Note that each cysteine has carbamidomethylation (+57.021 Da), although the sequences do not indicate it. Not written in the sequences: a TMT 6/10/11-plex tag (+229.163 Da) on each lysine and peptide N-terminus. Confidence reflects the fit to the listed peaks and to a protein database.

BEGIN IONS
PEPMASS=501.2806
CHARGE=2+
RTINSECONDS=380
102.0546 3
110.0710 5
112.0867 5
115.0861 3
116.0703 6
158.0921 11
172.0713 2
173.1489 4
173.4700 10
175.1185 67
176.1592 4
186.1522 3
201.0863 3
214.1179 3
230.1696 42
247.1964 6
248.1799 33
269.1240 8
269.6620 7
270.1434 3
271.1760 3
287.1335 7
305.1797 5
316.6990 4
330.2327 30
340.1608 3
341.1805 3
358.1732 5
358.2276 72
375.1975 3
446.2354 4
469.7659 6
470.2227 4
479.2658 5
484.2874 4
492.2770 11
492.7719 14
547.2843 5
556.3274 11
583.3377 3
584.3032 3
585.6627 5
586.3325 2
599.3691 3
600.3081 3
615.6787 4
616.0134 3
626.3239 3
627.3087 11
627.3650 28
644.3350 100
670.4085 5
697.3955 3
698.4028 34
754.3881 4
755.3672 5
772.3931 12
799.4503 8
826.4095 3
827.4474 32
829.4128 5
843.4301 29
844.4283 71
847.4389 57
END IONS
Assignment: QPTAAER - near certain, 99%
PTMs: only the fixed ones | Elemental formula: C39[13C]4H73N12[15N]O14 | Monoisotopic mass: 1000.5504 Da | Mass error: -3.8 ppm | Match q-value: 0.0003 | Source protein: Translation initiation factor 4B-like protein (CTHT_0026950, G0S6U9) | Residues: 263-269
Ions assigned: 644.3350: y(6); 358.2276: b(1); 175.1185: y(1); 230.1696: whole tag; 698.4028: b(5); 827.4474: b(6); 330.2327: a(1); 627.3650: b(4); 492.7719: parent-NH3²⁺; 492.2770: parent-H2O²⁺; 158.0921: y(1)-NH3; 627.3087: y(6)-NH3; 556.3274: b(3); 799.4503: a(6); 287.1335: y(2)-NH3; 358.1732: y(3)-NH3; 112.0867: imm(R-NH3); 670.4085: a(5); 547.2843: y(5); 446.2354: y(4); 470.2227: int. PTAAE; 599.3691: a(4); 341.1805: int. PTAA; 102.0546: imm(E); 626.3239: y(6)-H2O; 201.0863: int. AE; 375.1975: y(3); 270.1434: int. PTA

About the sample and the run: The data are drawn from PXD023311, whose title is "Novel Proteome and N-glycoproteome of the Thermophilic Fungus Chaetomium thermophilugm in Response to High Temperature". Source species: Thermochaetoides thermophila. Experimental condition: strain: CGMCC 3.17990; material: mycelium; medium: CCM medium; time: 3 days growth; temperature: 30, 50 and 55 °C mixed in one TMT set; fraction: 4. Digest: trypsin. Acquired on Q Exactive Plus with HCD.